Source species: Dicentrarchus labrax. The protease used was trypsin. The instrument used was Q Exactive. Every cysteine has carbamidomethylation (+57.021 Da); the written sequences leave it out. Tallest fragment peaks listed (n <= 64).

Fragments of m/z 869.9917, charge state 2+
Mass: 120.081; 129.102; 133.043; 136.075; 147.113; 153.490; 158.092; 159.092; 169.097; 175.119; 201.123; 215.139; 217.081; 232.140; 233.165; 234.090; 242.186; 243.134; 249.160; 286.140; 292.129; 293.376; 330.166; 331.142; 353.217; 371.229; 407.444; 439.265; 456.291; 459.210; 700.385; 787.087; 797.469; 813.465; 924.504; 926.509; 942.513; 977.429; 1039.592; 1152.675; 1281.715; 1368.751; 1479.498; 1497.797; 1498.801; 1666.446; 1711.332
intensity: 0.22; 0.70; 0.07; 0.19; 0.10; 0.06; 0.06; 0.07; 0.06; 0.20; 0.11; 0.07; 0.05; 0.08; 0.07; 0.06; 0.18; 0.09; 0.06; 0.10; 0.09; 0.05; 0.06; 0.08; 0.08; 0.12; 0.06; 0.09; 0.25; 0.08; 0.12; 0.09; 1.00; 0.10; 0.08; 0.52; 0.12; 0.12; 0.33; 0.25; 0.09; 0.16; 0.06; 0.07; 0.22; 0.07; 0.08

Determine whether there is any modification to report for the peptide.
No reportable modification.

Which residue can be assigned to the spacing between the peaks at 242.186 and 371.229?
The gap equals 129.043 and corresponds to glutamate (E), which has a residue mass of 129.043.

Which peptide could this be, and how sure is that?
- LKESELLEPLMPAIR | 99%

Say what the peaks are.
[(175.12, "y1"), (456.29, "y4"), (797.47, "y7"), (926.51, "y8"), (1039.59, "y9"), (1152.68, "y10"), (1281.72, "y11"), (1368.75, "y12"), (1497.80, "y13"), (242.19, "b2"), (371.23, "b3"), (700.39, "b6"), (813.47, "b7"), (942.51, "b8"), (158.09, "y1-17"), (439.27, "y4-17"), (353.22, "b3-18"), (924.50, "b8-18"), (169.10, "internal PA"), (215.14, "internal EL-28"), (217.08, "internal ES"), (243.13, "internal EL"), (330.17, "internal SEL"), (459.21, "internal ESEL")]

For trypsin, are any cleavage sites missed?
n = 1; after K2.

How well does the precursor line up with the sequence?
A theoretical m/z of 869.9922 puts the error at -0.6 ppm.

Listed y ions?
y1, y4, y7, y8, y9, y10, y11, y12 and y13.